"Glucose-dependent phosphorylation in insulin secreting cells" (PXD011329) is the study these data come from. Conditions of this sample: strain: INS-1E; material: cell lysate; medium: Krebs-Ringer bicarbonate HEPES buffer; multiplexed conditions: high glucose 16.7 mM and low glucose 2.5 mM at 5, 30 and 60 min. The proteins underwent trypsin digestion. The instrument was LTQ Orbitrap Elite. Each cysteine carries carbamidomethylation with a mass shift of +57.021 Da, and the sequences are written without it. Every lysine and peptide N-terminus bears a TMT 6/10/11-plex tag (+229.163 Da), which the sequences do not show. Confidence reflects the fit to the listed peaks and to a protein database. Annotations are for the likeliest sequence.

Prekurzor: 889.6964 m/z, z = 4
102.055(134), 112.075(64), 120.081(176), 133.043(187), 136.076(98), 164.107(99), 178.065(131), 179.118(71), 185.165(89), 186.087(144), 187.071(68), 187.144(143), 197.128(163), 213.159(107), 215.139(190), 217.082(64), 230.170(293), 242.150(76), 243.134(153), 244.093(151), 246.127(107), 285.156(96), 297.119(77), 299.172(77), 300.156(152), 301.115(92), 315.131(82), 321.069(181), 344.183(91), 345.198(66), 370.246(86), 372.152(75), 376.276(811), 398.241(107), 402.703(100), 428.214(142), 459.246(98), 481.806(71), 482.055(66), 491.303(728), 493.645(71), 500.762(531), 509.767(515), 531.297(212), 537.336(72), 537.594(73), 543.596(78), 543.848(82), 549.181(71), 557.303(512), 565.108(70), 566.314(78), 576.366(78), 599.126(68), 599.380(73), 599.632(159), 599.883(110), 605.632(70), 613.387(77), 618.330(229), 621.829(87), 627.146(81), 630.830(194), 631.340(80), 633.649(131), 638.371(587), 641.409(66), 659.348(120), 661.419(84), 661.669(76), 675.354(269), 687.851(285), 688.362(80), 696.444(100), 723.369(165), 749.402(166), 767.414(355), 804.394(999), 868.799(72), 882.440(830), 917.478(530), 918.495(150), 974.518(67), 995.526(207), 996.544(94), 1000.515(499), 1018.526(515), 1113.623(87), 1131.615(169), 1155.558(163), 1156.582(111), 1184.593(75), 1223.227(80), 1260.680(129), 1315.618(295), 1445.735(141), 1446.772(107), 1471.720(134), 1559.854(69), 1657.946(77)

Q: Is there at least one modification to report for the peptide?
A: No, none to report.

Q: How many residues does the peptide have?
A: It has 29 residues.

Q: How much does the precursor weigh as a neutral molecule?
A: Multiplying (m/z − 1.00728) by 4 gives a neutral mass of 3554.756 Da.

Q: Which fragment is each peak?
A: Imm-E 102.055; Imm-F 120.081; Imm-C(cam) 133.043; int. LV-CO 185.165; int. QG 186.087; int. GE 187.071; int. LT-CO 187.144; int. LT-H2O 197.128; int. LV 213.159; int. LT 215.139; tag ion 230.170; int. GAL 242.150; int. EL 243.134; int. DQ 244.093; int. QGV 285.156; int. GGAL 299.172; int. GEL 300.156; int. DQG 301.115; int. ADQ 315.131; int. CC 321.069; int. ELT 344.183; b1 345.198; int. ADQG 372.152; y1 376.276; int. LADQ 428.214; y2 491.303; b3 531.297; int. CCID 549.181; b4 618.330; y3 638.371; b5 675.354; y4-H2O 749.402; y4 767.414; b6 804.394; y5 882.440; b7 917.478; y6 995.526; b8-H2O 1000.515; b8 1018.526; b9 1131.615; y7 1155.558; b13 1445.735

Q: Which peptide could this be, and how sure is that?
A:
1. DSVSGELTLEGGALVLADQGVCCIDEFDK: very strong